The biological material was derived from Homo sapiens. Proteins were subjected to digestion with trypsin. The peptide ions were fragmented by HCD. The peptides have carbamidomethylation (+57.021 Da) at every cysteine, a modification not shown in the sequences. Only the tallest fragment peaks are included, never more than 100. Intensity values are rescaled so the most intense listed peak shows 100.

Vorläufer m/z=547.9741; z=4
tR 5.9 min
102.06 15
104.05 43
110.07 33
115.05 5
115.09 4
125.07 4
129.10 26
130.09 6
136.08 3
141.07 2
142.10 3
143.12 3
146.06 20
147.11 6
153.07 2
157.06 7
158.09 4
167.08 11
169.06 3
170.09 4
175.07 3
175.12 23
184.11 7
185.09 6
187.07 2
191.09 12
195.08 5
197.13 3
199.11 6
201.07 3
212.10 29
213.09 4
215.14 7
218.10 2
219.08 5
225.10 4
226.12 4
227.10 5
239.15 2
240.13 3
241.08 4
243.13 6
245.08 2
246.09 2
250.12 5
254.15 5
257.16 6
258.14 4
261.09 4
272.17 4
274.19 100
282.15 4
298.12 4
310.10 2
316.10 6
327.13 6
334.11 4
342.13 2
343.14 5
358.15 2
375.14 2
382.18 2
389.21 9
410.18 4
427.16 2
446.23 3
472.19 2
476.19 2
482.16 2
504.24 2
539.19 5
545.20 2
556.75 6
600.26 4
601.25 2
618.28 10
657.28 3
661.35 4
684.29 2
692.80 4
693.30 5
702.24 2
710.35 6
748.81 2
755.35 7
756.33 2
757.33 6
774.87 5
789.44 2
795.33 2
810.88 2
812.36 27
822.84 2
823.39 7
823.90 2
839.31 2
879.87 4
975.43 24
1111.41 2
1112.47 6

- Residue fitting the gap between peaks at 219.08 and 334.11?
  The distance between the peaks is 115.03, which fits the residue mass of aspartate (D), 115.03.

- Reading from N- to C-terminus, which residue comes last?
  R, that is, arginine.

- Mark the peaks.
  274.19 is y2 | 104.05 is immonium M | 110.07 is immonium H | 212.10 is int PN | 812.36 is y7 | 975.43 is y8 | 175.12 is y1 | 102.06 is immonium E | 191.09 is a2 | 618.28 is y5 | 389.21 is y3 | 184.11 is int PN-28 | 755.35 is y6 | 257.16 is y2-17 | 556.75 is y9^2 | 1112.47 is y9 | 757.33 is y13^2 | 327.13 is int DPN | 185.09 is int DP-28 | 316.10 is b3-18 | 219.08 is b2 | 693.30 is y12^2 13C | 343.14 is int PNM | 692.80 is y12^2 | 600.26 is y10^2 | 225.10 is int SH | 158.09 is y1-17 | 334.11 is b3 | 261.09 is int ME | 879.87 is y15^2 | 410.18 is int ANSH | 213.09 is int DP | 657.28 is y11^2 | 201.07 is b2-18 | 136.08 is immonium Y | 482.16 is int HNDD | 748.81 is y13-17^2 | 822.84 is y14^2 | 218.10 is int NM-28 | 504.24 is y4 | 472.19 is int PNME | 684.29 is y12-17^2 | 545.20 is b5 | 375.14 is int NME | 795.33 is y7-17 | 358.15 is int HYG | 246.09 is int NM | 601.25 is y5-17

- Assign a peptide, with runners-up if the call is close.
  MSDPNMEANSHYGHNDDVR
Confidence: 0.99

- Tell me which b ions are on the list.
  b2, b3 and b5.

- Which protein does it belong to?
  Platelet endothelial cell adhesion molecule (PECAM1, P16284), residues 652 to 670.

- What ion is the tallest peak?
  Ion: y2. m/z: 274.19. Corresponds to the last 2 residues (VR), charge 1+.